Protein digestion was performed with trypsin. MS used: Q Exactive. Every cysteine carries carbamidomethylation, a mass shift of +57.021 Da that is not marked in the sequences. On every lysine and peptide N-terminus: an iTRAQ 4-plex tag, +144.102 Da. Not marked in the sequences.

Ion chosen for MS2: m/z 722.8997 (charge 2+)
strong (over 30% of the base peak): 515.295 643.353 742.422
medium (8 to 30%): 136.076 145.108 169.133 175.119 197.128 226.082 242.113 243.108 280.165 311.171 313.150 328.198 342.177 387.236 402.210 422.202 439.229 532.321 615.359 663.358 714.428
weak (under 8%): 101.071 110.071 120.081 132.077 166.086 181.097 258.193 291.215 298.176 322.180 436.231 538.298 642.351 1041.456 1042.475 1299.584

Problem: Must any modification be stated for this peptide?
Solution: No, none.

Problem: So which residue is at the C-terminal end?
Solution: F, that is, phenylalanine.

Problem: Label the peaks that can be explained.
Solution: imm. Q at 101.07, imm. F at 120.08, intact tag at 145.11, y1 at 166.09, b1 at 258.19, internal PVN at 311.17, internal VNQ at 342.18, b2 at 387.24, internal PVNQ at 439.23, b3 at 515.30, internal PVNQV at 538.30, a4 at 615.36, b4 at 643.35, a5 at 714.43, b5 at 742.42

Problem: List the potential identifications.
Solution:
* LEQQVPVNQVF (almost certain, 99%)

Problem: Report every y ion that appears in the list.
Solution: y1.

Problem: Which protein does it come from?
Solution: Large ribosomal subunit protein uL3 (Rpl3, P27659), residues 201 to 211.

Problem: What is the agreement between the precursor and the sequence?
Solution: The error is +0.3 ppm, given a calculated m/z of 722.8995.